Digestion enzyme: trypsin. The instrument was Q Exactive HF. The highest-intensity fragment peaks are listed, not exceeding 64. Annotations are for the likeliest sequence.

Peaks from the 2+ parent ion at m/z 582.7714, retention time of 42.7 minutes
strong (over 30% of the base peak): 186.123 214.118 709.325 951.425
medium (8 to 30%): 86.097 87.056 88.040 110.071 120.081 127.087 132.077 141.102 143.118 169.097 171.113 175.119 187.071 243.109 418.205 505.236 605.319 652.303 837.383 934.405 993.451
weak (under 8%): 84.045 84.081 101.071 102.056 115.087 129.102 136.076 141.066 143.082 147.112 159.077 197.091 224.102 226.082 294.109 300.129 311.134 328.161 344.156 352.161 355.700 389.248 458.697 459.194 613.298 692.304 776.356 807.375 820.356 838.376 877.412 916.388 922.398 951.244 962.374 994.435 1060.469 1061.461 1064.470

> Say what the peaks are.
175.119 y_1, 418.205 y_4, 505.236 y_5, 652.303 y_6, 709.325 y_7, 837.383 y_8, 951.425 y_9, 214.118 b_2, 328.161 b_3, 344.156 y_3-NH3, 692.304 y_7-NH3, 820.356 y_8-NH3, 934.405 y_9-NH3, 197.091 b_2-NH3, 311.134 b_3-NH3, 87.056 a_1, 186.123 a_2, 159.077 internal GE-CO, 187.071 internal GE, 243.109 internal NQ, 300.129 internal NQG, 84.045 immonium E-H2O, 101.071 immonium Q, 102.056 immonium E, 120.081 immonium F

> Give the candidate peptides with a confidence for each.
NVNQGFSGGER (confidence 0.99)

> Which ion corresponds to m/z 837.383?
What appears at m/z 837.383 is y_8, namely the last 8 residues (QGFSGGER), charge 1+.

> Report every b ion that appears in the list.
b2 and b3.

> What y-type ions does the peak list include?
y1, y4, y5, y6, y7, y8 and y9.